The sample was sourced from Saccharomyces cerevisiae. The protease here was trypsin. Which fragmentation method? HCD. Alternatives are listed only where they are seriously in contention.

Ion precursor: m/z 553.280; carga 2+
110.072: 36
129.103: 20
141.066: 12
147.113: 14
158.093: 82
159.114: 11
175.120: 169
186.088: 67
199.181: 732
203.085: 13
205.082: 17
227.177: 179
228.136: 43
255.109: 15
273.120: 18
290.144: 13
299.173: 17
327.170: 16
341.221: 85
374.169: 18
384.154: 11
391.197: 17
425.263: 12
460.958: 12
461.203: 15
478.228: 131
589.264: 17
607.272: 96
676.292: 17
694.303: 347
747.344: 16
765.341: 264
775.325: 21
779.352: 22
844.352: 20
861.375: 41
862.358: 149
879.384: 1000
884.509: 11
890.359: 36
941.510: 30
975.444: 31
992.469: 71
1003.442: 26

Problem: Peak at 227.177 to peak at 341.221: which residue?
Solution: A difference of 114.044 is observed; it matches asparagine (N), residue mass 114.043.

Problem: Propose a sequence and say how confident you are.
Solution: LINASESTDR - 0.99

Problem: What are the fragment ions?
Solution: 158.093 (y(1)-NH3), 175.120 (y(1)), 186.088 (internal NA), 199.181 (a(2)), 227.177 (b(2)), 228.136 (internal IN), 273.120 (y(2)-NH3), 290.144 (y(2)), 299.173 (internal INA), 341.221 (b(3)), 374.169 (y(3)-NH3), 391.197 (y(3)), 461.203 (y(4)-NH3), 478.228 (y(4)), 589.264 (y(5)-H2O), 607.272 (y(5)), 676.292 (y(6)-H2O), 694.303 (y(6)), 765.341 (y(7)), 861.375 (y(8)-H2O), 862.358 (y(8)-NH3), 879.384 (y(8)), 975.444 (y(9)-NH3), 992.469 (y(9))

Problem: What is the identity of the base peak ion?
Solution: mz=879.384; ion=y(8); description=the last 8 residues (NASESTDR), charge 1+